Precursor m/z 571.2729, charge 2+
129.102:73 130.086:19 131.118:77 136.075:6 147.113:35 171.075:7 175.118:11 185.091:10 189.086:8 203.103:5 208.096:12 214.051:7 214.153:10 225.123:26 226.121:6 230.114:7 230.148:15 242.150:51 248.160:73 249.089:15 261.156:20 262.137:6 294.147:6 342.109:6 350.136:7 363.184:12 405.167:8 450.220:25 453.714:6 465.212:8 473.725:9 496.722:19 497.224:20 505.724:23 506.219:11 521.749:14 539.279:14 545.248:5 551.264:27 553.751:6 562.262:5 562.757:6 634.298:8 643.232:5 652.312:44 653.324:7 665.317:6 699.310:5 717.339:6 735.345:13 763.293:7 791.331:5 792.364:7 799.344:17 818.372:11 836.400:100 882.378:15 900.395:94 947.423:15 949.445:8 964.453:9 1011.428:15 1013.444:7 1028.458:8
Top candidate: IQTM[Oxidation]TTSDTK, probability 0.99
Formula: C45H80N12O20S; Calculated monoisotopic mass: 1140.5333 Da; Mass error: -1.8 ppm; Intensity explained: 69%; Backbone bonds with an ion: 9 of 9; Neutral mass: 1140.531 Da; Order not fixed by the main ion series: none
Fragment ions: y(1) (147.113), y(2) (248.160), y(3) (363.184), y(4) (450.220), y(5) (551.264), y(6) (652.312), y(7) (799.344), y(8) (900.395), y(9) (1028.458), b(2) (242.150), y(1)-H2O (129.102), y(1)-NH3 (130.086), y(2)-H2O (230.148), y(6)-H2O (634.298), y(7)-CH4SO (735.345), y(8)-CH4SO (836.400), y(8)-H2O (882.378), y(9)-CH4SO (964.453), y(9)-NH3 (1011.428), y(9)-H2O²⁺ (505.724), y(9)-NH3²⁺ (506.219), b(2)-NH3 (225.123), a(2) (214.153), parent-H2O²⁺ (562.262), parent-NH3²⁺ (562.757), int(TS-H2O) (171.075), int(TT-H2O) (185.091), int(TS) (189.086), int(TT) (203.103), int(QT) (230.114), int(TM[Oxidation]) (249.089), int(TM[Oxidation]T) (350.136)

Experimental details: The sample was sourced from Arabidopsis thaliana. Protease for the digest: trypsin. The measurements used Orbitrap Exploris 480 as the mass spectrometer and HCD for fragmentation.